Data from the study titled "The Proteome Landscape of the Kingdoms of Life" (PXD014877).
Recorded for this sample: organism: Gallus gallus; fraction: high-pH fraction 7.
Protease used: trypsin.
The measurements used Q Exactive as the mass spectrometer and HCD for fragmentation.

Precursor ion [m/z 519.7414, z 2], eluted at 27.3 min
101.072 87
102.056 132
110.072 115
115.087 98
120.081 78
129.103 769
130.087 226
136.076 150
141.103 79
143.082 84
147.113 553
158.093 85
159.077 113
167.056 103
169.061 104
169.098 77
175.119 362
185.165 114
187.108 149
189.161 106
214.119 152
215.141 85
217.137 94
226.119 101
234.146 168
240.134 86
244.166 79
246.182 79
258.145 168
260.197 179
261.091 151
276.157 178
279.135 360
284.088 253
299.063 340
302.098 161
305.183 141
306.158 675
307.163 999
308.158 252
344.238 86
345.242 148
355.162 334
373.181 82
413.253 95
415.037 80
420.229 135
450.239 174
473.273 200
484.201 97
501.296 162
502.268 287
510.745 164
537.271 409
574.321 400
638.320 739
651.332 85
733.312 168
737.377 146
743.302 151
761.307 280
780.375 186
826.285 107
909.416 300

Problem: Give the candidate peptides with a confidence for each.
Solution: EGDVTSGM[+15.9949]VK [very strong, 99%]

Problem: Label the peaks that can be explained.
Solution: 129.103 y1-H2O, 638.320 y6, 147.113 y1, 537.271 y5, 574.321 y6-CH4SO, 284.088 b3-H2O, 130.087 y1-NH3, 473.273 y5-CH4SO, 450.239 y4, 302.098 b3, 102.056 a1, 159.077 a2, 169.061 b2-H2O, 484.201 b5-H2O, 246.182 y2

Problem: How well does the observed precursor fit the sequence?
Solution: Computed m/z 519.7422, giving -1.6 ppm error.